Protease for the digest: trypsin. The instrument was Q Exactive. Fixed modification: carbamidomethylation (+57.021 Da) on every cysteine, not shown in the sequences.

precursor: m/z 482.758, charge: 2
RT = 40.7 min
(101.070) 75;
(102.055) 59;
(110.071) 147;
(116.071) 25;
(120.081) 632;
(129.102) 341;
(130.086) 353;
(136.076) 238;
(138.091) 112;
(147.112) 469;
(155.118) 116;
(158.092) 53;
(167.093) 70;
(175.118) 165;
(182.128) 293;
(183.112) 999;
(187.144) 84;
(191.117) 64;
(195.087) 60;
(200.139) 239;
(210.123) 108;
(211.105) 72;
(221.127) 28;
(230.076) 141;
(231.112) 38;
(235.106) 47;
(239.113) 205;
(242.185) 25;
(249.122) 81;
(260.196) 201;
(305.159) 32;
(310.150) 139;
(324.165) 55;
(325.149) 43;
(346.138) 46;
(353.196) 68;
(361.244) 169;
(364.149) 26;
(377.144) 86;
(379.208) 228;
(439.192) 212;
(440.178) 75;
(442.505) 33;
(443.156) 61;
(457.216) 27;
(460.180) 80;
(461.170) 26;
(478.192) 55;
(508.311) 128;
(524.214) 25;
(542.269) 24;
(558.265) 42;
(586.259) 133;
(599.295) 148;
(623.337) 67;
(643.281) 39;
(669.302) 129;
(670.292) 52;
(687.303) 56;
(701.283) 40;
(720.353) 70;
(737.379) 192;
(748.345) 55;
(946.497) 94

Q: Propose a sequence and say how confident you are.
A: QVNDFTLK
Estimated confidence: near certain
Competing matches: none close

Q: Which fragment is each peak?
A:
101.070 → a1
120.081 → immonium F
129.102 → y1-H2O
130.086 → y1-NH3
147.112 → y1
200.139 → a2
210.123 → b2-H2O
211.105 → b2-NH3
221.127 → FT-CO internal
230.076 → ND internal
231.112 → FT-H2O internal
242.185 → y2-H2O
249.122 → FT internal
260.196 → y2
324.165 → b3-H2O
325.149 → b3-NH3
346.138 → DFT-H2O internal
361.244 → y3
364.149 → DFT internal
377.144 → NDF internal
439.192 → b4-H2O
440.178 → b4-NH3
478.192 → NDFT internal
508.311 → y4
586.259 → b5-H2O
623.337 → y5
687.303 → b6-H2O
720.353 → y6-NH3
737.379 → y6
Looks chimeric with: THAFEDM[Oxidation]GYGFR/3 at m/z 482.87, with y1 175.118, b2 239.113, b3 310.150, y3 379.208, b4 457.216, y4 542.269, y5 599.295, b6 701.283